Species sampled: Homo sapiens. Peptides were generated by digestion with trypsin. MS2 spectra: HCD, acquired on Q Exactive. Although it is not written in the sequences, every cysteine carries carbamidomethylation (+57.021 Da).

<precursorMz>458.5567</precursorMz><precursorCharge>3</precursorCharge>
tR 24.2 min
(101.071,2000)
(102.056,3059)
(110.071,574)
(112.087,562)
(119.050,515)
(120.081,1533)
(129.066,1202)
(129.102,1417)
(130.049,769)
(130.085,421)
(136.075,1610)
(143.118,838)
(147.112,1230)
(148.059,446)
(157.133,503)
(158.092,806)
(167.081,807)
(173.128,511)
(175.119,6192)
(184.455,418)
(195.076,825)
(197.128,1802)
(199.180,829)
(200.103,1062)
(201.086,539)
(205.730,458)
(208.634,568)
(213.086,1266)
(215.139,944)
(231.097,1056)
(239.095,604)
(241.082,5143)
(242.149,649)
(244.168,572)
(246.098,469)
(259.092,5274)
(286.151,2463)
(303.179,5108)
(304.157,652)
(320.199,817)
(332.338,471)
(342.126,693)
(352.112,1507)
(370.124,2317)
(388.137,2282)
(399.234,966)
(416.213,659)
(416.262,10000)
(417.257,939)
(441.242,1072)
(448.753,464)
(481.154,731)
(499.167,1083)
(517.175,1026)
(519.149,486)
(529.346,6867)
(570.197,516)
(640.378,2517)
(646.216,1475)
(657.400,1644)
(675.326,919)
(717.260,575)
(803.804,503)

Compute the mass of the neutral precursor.
Taking the proton mass 1.00728 off the m/z and then multiplying by 3 gives 1372.648 Da.

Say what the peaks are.
- y1 +R, 175.119
- y2 +Q, 303.179
- y3 +I, 416.262
- y3++, 208.634
- y4 +I, 529.346
- y5 +Q, 657.400
- b2 +EE, 259.092
- b3 +E, 388.137
- b4 +E, 517.175
- b5 +E, 646.216
- b6 +A, 717.260
- y1-NH3, 158.092
- y2-NH3, 286.151
- y3-NH3, 399.234
- y5-NH3, 640.378
- b2-H2O, 241.082
- b3-H2O, 370.124
- b4-H2O, 499.167
- a1, 102.056
- a2, 231.097
- internal AQ, 200.103
- internal EA, 201.086
- internal QI, 242.149
- immonium Q, 101.071
- immonium R-NH3, 112.087

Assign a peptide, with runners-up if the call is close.
EEEEEAQIIQR
How sure: 99%

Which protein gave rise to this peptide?
Something about silencing protein 10 (UTP3, Q9NQZ2), residues 160 to 170.

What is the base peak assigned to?
m/z 416.262 = y3; the last 3 residues (IQR), charge 1+.

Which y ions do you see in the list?
y1, y2, y3, y4 and y5.

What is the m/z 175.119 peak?
That's y1 at m/z 175.119, in other words the last residue (R), charge 1+.